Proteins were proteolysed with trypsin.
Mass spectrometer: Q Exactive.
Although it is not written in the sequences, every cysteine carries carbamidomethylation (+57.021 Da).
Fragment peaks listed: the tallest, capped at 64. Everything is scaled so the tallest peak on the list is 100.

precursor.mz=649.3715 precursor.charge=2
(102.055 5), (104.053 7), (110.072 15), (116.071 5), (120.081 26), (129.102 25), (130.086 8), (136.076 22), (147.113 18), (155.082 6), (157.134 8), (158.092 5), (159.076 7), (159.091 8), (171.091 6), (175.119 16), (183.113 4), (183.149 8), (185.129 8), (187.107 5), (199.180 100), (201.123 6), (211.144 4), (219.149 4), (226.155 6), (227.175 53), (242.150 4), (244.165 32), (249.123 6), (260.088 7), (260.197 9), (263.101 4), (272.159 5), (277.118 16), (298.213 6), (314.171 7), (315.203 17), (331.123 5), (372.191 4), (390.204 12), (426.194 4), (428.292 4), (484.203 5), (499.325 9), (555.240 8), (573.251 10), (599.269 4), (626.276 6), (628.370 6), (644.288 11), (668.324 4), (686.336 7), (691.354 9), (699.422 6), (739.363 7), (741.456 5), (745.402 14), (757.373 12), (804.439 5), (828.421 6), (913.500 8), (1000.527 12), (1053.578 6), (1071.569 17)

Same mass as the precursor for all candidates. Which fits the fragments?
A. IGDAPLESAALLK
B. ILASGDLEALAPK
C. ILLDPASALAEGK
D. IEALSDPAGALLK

B

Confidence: 99%
Identified fragments: 102.055 = imm. E; 129.102 = y1-H2O+; 130.086 = y1-NH3+; 147.113 = y1+; 157.134 = internal LA-CO; 159.076 = internal AS; 185.129 = internal LA; 199.180 = a2+; 226.155 = y2-H2O+; 227.175 = b2+; 244.165 = y2+; 260.088 = internal SGD; 272.159 = internal LAS; 298.213 = b3+; 314.171 = internal LEA; 315.203 = y3+; 331.123 = internal ASGD; 428.292 = y4+; 499.325 = y5+; 628.370 = y6+; 741.456 = y7+; 913.500 = y9+; 1000.527 = y10+; 1071.569 = y11+